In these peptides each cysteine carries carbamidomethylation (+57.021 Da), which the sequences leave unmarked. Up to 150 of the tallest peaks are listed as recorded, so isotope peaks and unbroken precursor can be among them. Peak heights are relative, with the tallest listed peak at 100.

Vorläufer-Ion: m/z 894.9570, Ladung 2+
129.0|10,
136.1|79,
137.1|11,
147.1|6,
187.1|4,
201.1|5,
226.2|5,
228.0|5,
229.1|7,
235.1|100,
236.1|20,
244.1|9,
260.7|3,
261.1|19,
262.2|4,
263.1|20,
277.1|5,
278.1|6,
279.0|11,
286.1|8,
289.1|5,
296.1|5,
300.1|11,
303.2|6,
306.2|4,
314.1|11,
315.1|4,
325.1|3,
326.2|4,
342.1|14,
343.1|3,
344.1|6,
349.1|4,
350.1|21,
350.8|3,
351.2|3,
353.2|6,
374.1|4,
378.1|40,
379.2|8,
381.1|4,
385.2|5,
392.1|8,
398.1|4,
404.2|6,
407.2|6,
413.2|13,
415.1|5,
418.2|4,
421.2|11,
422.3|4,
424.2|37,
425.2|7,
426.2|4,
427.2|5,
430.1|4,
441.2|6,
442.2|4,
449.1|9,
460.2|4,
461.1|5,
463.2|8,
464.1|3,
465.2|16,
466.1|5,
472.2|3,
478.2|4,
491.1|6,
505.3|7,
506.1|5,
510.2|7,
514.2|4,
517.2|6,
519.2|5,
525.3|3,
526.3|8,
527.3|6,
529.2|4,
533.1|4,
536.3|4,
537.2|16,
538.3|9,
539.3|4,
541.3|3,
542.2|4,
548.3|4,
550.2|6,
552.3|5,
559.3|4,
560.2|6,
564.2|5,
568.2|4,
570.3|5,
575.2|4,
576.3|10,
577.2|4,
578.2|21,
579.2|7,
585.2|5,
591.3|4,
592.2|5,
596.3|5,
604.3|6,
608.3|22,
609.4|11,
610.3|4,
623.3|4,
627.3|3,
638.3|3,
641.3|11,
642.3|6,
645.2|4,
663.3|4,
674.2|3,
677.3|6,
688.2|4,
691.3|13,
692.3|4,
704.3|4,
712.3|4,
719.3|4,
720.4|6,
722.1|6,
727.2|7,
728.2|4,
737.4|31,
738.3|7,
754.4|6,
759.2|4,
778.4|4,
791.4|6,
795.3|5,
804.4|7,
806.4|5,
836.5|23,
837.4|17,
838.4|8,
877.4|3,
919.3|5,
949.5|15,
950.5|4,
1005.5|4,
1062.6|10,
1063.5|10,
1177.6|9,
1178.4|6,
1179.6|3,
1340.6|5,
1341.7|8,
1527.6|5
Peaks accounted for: 147.1: y(1) +K, 261.1: y(2) +N, 424.2: y(3) +Y, 537.2: y(4) +L, 608.3: y(5) +A, 737.4: y(6) +E, 836.5: y(7) +V, 949.5: y(8) +L, 1062.6: y(9) +L, 1177.6: y(10) +D, 1340.6: y(11) +Y, 263.1: b(2) +YV, 378.1: b(3) +D, 449.1: b(4) +A, 727.2: b(6) +YD, 129.0: y(1)-H2O, 244.1: y(2)-NH3, 407.2: y(3)-NH3, 519.2: y(4)-H2O, 591.3: y(5)-NH3, 720.4: y(6)-NH3, 235.1: a(2), 350.1: a(3), 421.2: a(4), 379.2: b(3) M+1, 425.2: y(3) M+1, 609.4: y(5) M+1, 728.2: b(6) M+1, 738.3: y(6) M+1, 950.5: y(8) M+1, 1178.4: y(10) M+1
Hits:
* YVDAYDLLVEALYNK (prob. 99%)
Modified residues: none; Calculated monoisotopic mass: 1787.8982 Da; Error: +0.7 ppm; Bonds covered: 13 of 14; Source protein: PBS lyase HEAT-like repeat (Tery_0990, Q117F4); Location: 336-350; Measured neutral mass: 1787.899 Da

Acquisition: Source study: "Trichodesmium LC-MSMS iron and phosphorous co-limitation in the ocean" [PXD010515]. This sample is of Trichodesmium erythraeum IMS101 origin. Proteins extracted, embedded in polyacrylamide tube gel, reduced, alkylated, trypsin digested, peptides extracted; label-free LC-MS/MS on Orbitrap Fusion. Experimental condition: strain: IMS101. enzyme=trypsin. The spectra were recorded on Orbitrap Fusion. The fragment scans are low resolution (about ±0.5 m/z).